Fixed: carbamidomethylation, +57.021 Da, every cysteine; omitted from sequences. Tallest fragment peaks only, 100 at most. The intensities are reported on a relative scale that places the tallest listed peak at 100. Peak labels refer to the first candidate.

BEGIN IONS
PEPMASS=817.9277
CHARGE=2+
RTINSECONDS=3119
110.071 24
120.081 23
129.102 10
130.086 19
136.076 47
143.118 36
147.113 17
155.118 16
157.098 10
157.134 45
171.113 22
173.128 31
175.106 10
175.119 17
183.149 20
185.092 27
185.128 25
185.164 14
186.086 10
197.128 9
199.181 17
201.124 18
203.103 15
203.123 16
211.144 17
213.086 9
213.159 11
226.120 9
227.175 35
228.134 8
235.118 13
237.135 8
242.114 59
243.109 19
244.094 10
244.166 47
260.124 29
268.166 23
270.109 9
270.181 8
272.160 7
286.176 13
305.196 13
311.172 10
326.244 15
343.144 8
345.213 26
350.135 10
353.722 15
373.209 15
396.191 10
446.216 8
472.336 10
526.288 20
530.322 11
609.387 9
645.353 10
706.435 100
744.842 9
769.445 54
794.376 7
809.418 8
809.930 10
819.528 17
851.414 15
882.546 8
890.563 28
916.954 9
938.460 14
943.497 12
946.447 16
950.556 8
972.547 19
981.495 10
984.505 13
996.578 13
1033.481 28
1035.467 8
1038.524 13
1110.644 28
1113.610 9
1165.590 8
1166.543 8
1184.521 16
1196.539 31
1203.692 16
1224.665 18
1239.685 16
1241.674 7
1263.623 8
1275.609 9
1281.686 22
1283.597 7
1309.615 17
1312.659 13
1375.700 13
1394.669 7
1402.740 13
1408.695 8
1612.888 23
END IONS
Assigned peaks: Imm-Y (136.076) | y1 (175.119) | a2 (199.181) | b2 (227.175) | b3 (326.244) | y4 (530.322) | y5 (645.353) | prec-17^2+ (809.418) | y8 (946.447) | y9 (1033.481) | y10 (1196.539) | y11 (1309.615) | y12 (1408.695)
Interpretation: LLVLYSGEDDELLR, 0.90
Mods: none; Calculated monoisotopic mass: 1633.8563 Da; Precursor mass error: -9.4 ppm; Intensity explained: 15%; Backbone bonds with an ion: 8 of 13; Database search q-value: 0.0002; From protein: Protein unc-45 homolog A (UNC45A, A0AAA9T3T4); Location: 968-981; Protein's organism: Bos taurus

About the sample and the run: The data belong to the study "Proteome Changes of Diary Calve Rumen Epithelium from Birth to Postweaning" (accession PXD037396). In terms of species, the sample is from Bos taurus. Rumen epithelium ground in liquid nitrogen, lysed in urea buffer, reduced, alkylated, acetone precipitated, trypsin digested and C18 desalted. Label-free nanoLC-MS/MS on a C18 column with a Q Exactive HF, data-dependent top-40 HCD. Conditions of this sample: strain: Holstein; material: rumen epithelium. Digestion was done with trypsin. The instrument in this experiment was Q Exactive HF; ions were fragmented by HCD.